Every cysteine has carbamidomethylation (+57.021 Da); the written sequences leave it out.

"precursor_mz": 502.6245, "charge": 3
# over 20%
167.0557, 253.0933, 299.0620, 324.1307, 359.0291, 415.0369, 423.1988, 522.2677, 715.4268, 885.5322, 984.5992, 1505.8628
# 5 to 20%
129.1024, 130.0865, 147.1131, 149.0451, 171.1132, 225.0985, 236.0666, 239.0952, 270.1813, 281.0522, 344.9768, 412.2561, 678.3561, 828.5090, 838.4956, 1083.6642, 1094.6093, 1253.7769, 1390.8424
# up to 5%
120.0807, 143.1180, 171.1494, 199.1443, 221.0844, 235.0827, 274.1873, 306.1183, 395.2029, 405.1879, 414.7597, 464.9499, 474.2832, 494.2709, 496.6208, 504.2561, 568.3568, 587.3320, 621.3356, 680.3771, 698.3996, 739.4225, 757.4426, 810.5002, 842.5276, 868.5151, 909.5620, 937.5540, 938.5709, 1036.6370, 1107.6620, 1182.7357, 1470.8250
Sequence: DHAVVVGIFRAPPK (0.75); DHAVVVGIFRPPAK (0.15)
More than one peptide fits the precursor and some of the fragments.
Observed mass: 1504.852 Da
Interpreted peaks (best match): 147.1131 = y1, 171.1132 = y3++, 412.2561 = y4, 568.3568 = y5, 715.4268 = y6, 828.5090 = y7, 414.7597 = y7++, 885.5322 = y8, 984.5992 = y9, 1083.6642 = y10, 1182.7357 = y11, 1253.7769 = y12, 1390.8424 = y13, 253.0933 = b2, 324.1307 = b3, 423.1988 = b4, 522.2677 = b5, 621.3356 = b6, 678.3561 = b7, 1094.6093 = b10, 680.3771 = b13++, 129.1024 = y1-H2O, 130.0865 = y1-NH3, 698.3996 = y6-NH3, 235.0827 = b2-H2O, 306.1183 = b3-H2O, 405.1879 = b4-H2O, 504.2561 = b5-H2O, 225.0985 = a2, 395.2029 = a4, 494.2709 = a5, 496.6208 = p-H2O+++, 1505.8628 = p, 171.1494 = int VV-CO, 199.1443 = int VV, 270.1813 = int AVV, 474.2832 = int GIFR, 120.0807 = imm(F)

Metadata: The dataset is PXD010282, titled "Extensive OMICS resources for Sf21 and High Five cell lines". Organisms in this study: Spodoptera frugiperda and Trichoplusia ni. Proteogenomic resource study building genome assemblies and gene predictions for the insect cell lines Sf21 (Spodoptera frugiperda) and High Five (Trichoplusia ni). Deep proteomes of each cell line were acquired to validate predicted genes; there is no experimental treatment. The sample: strain: High Five; material: cells; extract: tryptic peptides, high pH reversed-phase prefractionated; method: MaxQuant Andromeda peak list, HCD FTMS. Enzyme used for proteolysis: trypsin. Charge deconvolution was applied to those fragments whose charge was readable.